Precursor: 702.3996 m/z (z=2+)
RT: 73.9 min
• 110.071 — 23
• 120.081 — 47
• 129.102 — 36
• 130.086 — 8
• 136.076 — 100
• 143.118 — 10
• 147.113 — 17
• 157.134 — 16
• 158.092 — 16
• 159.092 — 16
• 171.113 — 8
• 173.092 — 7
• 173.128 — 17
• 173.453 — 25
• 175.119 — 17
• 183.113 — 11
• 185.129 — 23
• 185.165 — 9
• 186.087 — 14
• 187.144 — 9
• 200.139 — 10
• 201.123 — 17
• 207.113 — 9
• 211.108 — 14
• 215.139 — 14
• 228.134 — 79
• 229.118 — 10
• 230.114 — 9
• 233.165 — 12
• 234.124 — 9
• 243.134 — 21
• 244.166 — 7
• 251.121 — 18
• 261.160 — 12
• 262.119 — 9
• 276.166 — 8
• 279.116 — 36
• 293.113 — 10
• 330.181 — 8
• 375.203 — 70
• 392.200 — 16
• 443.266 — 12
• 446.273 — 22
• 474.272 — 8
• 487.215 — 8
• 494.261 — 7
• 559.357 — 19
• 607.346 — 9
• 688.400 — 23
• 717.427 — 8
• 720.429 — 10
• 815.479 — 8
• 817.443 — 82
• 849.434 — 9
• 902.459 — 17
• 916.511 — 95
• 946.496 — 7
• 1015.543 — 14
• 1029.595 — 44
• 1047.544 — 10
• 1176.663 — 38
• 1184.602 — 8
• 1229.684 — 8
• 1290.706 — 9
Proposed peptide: INFLVEELGITR
How sure: 99%
PTMs: none | Molecular formula: C64H106N16O19 | Calculated monoisotopic mass: 1402.7820 Da | Source protein: Fic family protein (SMUL_2825, A0AA86DZ72) | Position in protein: 307-318 | Protein's organism: Sulfurospirillum multivorans | Stretches of unproven order: none
Fragment matches:
• 110.071 — 23 [?]
• 120.081 — 47 [imm. F]
• 129.102 — 36 [?]
• 130.086 — 8 [?]
• 136.076 — 100 [?]
• 143.118 — 10 [int(LG-CO)]
• 147.113 — 17 [?]
• 157.134 — 16 [?]
• 158.092 — 16 [y1-NH3]
• 159.092 — 16 [?]
• 171.113 — 8 [int(LG)]
• 173.092 — 7 [?]
• 173.128 — 17 [?]
• 173.453 — 25 [?]
• 175.119 — 17 [y1]
• 183.113 — 11 [?]
• 185.129 — 23 [?]
• 185.165 — 9 [?]
• 186.087 — 14 [?]
• 187.144 — 9 [int(IT-CO)]
• 200.139 — 10 [a2]
• 201.123 — 17 [int(VE-CO)]
• 207.113 — 9 [?]
• 211.108 — 14 [b2-NH3]
• 215.139 — 14 [int(IT)]
• 228.134 — 79 [b2]
• 229.118 — 10 [int(VE)]
• 230.114 — 9 [?]
• 233.165 — 12 [int(FL-CO)]
• 234.124 — 9 [int(NF-CO)]
• 243.134 — 21 [int(EL)]
• 244.166 — 7 [?]
• 251.121 — 18 [?]
• 261.160 — 12 [int(FL)]
• 262.119 — 9 [int(NF)]
• 276.166 — 8 [y2]
• 279.116 — 36 [?]
• 293.113 — 10 [?]
• 330.181 — 8 [?]
• 375.203 — 70 [b3]
• 392.200 — 16 [?]
• 443.266 — 12 [?]
• 446.273 — 22 [y4]
• 474.272 — 8 [int(NFLV)]
• 487.215 — 8 [?]
• 494.261 — 7 [?]
• 559.357 — 19 [y5]
• 607.346 — 9 [?]
• 688.400 — 23 [y6]
• 717.427 — 8 [?]
• 720.429 — 10 [?]
• 815.479 — 8 [?]
• 817.443 — 82 [y7]
• 849.434 — 9 [?]
• 902.459 — 17 [?]
• 916.511 — 95 [y8]
• 946.496 — 7 [?]
• 1015.543 — 14 [b9]
• 1029.595 — 44 [y9]
• 1047.544 — 10 [?]
• 1176.663 — 38 [y10]
• 1184.602 — 8 [?]
• 1229.684 — 8 [b11]
• 1290.706 — 9 [y11]
Apparently also in the isolation window: GAGSGFTGGALPANGGIILAFEK (3+), giving y1 147.11, b3 186.09, y4 494.26, y5 607.35, y6 720.43

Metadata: The study covers Sulfurospirillum multivorans and Sulfurospirillum cavolei NBRC 109482. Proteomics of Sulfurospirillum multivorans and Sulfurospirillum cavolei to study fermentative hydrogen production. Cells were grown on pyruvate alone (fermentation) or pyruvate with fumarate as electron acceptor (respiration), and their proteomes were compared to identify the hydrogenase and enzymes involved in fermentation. Protein digestion was performed with trypsin. The spectra come from Orbitrap Fusion, and fragmentation was by HCD.